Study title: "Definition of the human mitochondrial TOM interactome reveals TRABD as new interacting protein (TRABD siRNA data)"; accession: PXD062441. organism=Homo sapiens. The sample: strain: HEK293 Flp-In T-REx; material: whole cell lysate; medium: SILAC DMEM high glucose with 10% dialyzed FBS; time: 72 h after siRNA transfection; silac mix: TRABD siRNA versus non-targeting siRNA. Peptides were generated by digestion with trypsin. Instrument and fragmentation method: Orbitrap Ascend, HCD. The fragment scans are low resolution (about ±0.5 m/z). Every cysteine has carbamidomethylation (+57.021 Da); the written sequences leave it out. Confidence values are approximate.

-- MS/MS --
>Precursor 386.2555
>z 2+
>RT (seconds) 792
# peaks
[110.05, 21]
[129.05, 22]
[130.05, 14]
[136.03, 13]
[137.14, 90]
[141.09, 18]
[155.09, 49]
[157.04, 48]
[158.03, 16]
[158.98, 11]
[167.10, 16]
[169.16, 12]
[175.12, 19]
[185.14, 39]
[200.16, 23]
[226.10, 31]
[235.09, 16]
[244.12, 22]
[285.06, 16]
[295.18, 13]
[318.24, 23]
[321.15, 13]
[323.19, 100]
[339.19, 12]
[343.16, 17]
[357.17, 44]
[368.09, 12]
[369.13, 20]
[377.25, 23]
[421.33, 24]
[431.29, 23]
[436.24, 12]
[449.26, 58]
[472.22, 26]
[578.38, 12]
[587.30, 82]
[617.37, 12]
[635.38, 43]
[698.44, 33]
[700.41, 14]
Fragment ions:
m/z 155.09: y(1)
m/z 226.10: y(2)
m/z 323.19: y(3)
m/z 436.24: y(4)
m/z 578.38: y(6)
m/z 635.38: y(7)
m/z 449.26: b(5)
m/z 617.37: b(7)
m/z 137.14: y(1)-H2O
m/z 431.29: b(5)-H2O
m/z 318.24: y(7)^2 or b(4)-H2O
m/z 377.25: precursor-H2O^2
ID: K[Label:13C(6)15N(2)]GAAIPAK[Label:13C(6)15N(2)] (99%)
Mods: a heavy SILAC label on K1 and a heavy SILAC label on K8; Calculated monoisotopic mass: 770.4985 Da; Precursor error: -2.7 ppm; Bond coverage: 6 of 7; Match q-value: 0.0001; Protein's organism: Homo sapiens; Measured neutral mass: 770.496 Da; Order taken from the database: none